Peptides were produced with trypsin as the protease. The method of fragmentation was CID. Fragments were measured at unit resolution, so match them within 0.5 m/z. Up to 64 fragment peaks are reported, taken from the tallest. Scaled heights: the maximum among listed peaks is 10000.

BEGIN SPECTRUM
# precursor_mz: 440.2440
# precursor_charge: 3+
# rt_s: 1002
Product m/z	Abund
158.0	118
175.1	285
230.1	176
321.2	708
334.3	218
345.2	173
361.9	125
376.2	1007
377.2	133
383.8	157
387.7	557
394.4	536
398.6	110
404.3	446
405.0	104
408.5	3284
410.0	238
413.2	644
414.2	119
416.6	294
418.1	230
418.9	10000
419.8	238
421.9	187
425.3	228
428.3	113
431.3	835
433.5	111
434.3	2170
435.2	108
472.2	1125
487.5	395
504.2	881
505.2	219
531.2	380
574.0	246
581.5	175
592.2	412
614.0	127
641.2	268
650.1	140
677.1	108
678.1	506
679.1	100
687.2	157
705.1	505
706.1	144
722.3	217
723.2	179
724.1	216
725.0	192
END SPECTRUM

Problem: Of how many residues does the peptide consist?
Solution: 7 residues.

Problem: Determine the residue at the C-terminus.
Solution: Lysine, written K.

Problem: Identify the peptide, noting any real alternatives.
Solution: (+229.16)-DSVM(+15.99)HQK(+229.16) [95%]

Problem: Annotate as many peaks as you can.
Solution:
376.2  y1 +K(+229.16)
504.2  y2 +Q
641.2  y3 +H
321.2  y3(2+)
531.2  b3 +(+229.16)-DSV
408.5  b5(2+) +M(+15.99)H
472.2  b6(2+) +Q
434.3  prec-H2O(3+)
377.2  y1+i
505.2  y2+i

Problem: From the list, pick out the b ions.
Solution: b3, b5 and b6.

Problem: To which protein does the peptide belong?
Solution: Microtubule-associated protein 1A (Map1a, Q9QYR6), residues 1369 to 1375.

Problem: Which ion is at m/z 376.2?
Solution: The ion at m/z 376.2 is y1, corresponding to the last residue (K), charge 1+.

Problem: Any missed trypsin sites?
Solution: The peptide contains none.